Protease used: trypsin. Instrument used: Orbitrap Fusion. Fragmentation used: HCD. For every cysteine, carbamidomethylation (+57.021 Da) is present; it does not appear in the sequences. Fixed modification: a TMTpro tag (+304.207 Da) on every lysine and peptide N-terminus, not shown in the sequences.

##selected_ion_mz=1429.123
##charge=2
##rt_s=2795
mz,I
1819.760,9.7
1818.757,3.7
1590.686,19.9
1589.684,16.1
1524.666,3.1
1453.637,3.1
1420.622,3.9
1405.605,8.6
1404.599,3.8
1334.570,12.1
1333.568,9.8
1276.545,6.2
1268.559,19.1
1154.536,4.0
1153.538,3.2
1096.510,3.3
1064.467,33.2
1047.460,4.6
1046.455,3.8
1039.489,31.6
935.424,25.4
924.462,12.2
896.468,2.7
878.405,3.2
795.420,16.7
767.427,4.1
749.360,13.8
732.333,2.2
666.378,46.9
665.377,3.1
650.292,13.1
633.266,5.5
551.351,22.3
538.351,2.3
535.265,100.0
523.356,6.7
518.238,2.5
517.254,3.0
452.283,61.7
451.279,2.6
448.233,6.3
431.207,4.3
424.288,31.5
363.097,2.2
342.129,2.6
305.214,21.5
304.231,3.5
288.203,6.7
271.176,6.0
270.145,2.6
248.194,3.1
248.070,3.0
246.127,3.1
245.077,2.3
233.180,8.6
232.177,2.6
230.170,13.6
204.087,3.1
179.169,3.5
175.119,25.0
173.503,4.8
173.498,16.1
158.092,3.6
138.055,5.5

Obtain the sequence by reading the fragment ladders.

The precursor ion (m/z 1429.123, charge 2+) has a neutral mass of 2856.231 Da.

The y ions, taken from the C-terminus, build up from water plus a proton (19.018):
y1 175.119: +156.101 = R
y2 288.203: +113.084 = L/I
y3 448.233: +160.030 = C(+57.02)
y4 535.265: +87.032 = S
y5 650.292: +115.027 = D
y6 749.360: +99.068 = V
y7 878.405: +129.045 = E
y8 935.424: +57.019 = G
y9 1064.467: +129.043 = E
y11 1276.545: +212.078 = a gap consistent with D + P
y12 1333.568: +57.023 = G
y13 1404.599: +71.031 = A
y15 1589.684: +185.085 = a gap consistent with A + N, or G + Q
y 1818.757: +229.073 = a gap consistent with D + N
From the last y ion to the whole peptide (MH+): 1038.48 = a gap of unknown composition

b series, N-terminal end first, starting from the mass of a proton (1.007):
b1 452.283: +451.276 = F with the terminal +304.21
b2 551.351: +99.068 = V
b3 666.378: +115.027 = D
b4 795.420: +129.042 = E
b5 924.462: +129.042 = E
b6 1039.489: +115.027 = D
b7 1096.510: +57.021 = G
b8 1153.538: +57.028 = G
b9 1268.559: +115.021 = D
b11 1453.637: +185.078 = a gap consistent with A + N, or G + Q
b12 1524.666: +71.029 = A

Together the steps give FVDEEDGGD[185.078 Da]AG[212.078 Da]EGEVDSCLR, with each open stretch written as its mass. L is written for L/I.

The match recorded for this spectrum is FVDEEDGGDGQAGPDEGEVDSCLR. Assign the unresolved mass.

GQ accounts for the 185.078 gap (calc. 185.080).
PD accounts for the 212.078 gap (calc. 212.080).
The whole peptide comes to 2856.232 Da, against 2856.231 measured.

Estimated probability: 0.99
Fragment ions: y1-NH3 at 158.092; y1 at 175.119; internal DE at 245.077; internal SC at 248.070; y2-NH3 at 271.176; y2 at 288.203; tag ion at 305.214; internal PDE at 342.129; internal DSC at 363.097; a1 at 424.288; y3-NH3 at 431.207; y3 at 448.233; b1 at 452.283; y4-H2O at 517.254; y4-NH3 at 518.238; a2 at 523.356; y4 at 535.265; b2 at 551.351; y5-NH3 at 633.266; y5 at 650.292; b3 at 666.378; y6-NH3 at 732.333; y6 at 749.360; a4 at 767.427; b4 at 795.420; y7 at 878.405; a5 at 896.468; b5 at 924.462; y8 at 935.424; b6 at 1039.489; y9-H2O at 1046.455; y9-H2O isotope at 1047.460; y9 at 1064.467; b7 at 1096.510; b8 at 1153.538; b8 isotope at 1154.536; b9 at 1268.559; y11 at 1276.545; y12 at 1333.568; y12 isotope at 1334.570; y13 at 1404.599; b11 at 1453.637; b12 at 1524.666; y15 at 1589.684; y15 isotope at 1590.686; y18 at 1818.757